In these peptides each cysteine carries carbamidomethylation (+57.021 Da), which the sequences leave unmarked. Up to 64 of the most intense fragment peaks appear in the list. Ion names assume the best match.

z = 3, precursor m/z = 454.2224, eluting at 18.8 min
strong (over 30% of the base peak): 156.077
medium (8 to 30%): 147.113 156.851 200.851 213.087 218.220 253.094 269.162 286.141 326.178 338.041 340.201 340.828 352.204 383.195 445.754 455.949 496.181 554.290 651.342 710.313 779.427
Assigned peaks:
156.077 → y1
269.162 → y2
340.201 → y3
554.290 → y5
651.342 → y6
326.178 → y6++
352.204 → b3
710.313 → b6
213.087 → internal-DP
253.094 → internal-HD
286.141 → internal-DVA
383.195 → internal-PDVA
496.181 → internal-HDQD
ID: LTHDQDPDVALH
How sure: 0.99
Mods: none
Elemental formula: C58H89N17O21
Monoisotopic mass: 1359.6419 Da
Error: +2.6 ppm
Explained intensity: 71%
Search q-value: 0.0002

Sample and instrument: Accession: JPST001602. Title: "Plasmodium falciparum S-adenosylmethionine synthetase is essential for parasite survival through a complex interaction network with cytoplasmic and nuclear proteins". Sample details: organism: Plasmodium falciparum; strain: NF54; extract: streptavidin pull-down of biotinylated proteins; method: nanoLC-MS/MS Orbitrap Exploris 480 DDA positive mode. Proteolytic enzyme: trypsin. The data were collected using HCD fragmentation.